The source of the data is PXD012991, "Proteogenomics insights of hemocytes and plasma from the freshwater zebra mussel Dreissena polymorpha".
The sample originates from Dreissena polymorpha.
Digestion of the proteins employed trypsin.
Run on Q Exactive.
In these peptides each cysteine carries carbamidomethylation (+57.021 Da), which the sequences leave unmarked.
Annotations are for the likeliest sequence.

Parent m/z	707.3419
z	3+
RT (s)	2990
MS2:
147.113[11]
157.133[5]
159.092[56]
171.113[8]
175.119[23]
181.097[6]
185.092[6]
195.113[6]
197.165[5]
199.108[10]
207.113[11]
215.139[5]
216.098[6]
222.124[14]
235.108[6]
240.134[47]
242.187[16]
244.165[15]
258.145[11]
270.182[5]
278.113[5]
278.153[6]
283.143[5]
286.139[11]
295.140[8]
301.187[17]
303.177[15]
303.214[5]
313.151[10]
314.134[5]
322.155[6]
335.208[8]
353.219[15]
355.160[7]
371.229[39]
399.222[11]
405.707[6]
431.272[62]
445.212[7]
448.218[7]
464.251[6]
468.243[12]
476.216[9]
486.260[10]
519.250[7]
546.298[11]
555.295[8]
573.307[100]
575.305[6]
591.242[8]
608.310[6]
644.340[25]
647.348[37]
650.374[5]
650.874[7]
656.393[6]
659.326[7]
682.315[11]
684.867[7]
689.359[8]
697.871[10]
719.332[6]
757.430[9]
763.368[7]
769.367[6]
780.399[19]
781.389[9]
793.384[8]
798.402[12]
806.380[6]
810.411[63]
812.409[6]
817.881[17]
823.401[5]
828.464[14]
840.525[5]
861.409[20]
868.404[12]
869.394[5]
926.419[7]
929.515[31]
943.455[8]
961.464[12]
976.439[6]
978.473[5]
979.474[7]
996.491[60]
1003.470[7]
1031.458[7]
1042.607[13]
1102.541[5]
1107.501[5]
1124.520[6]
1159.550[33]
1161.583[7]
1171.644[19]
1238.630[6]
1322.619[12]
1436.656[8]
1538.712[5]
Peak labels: {"147.11": "y_1", "303.21": "y_2", "431.27": "y_3", "546.30": "y_4", "647.35": "y_5", "810.41": "y_6", "405.71": "y_6²⁺", "996.49": "y_7", "1159.55": "y_8", "1322.62": "y_9", "1436.66": "y_10", "769.37": "y_11²⁺", "817.88": "y_12²⁺", "258.15": "b_2", "371.23": "b_3", "486.26": "b_4", "798.40": "b_7", "961.46": "b_8", "1124.52": "b_9", "793.38": "y_6-NH3", "978.47": "y_7-H2O", "979.47": "y_7-NH3", "240.13": "b_2-H2O", "353.22": "b_3-H2O", "468.24": "b_4-H2O", "780.40": "b_7-H2O", "943.46": "b_8-H2O", "1107.50": "b_9-NH3", "171.11": "int. PT-CO", "181.10": "int. PT-H2O", "199.11": "int. PT", "216.10": "int. TN", "242.19": "int. KI", "278.11": "int. NY", "295.14": "int. PTN-H2O", "313.15": "int. PTN", "314.13": "int. DPT", "476.22": "int. PTNY", "159.09": "immonium W"}
Best hit: EKIDPTNYYWYTDQRK, probability 0.99
Error: +1.3 ppm | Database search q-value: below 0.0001 | Residues whose order the peaks leave open: E1-K2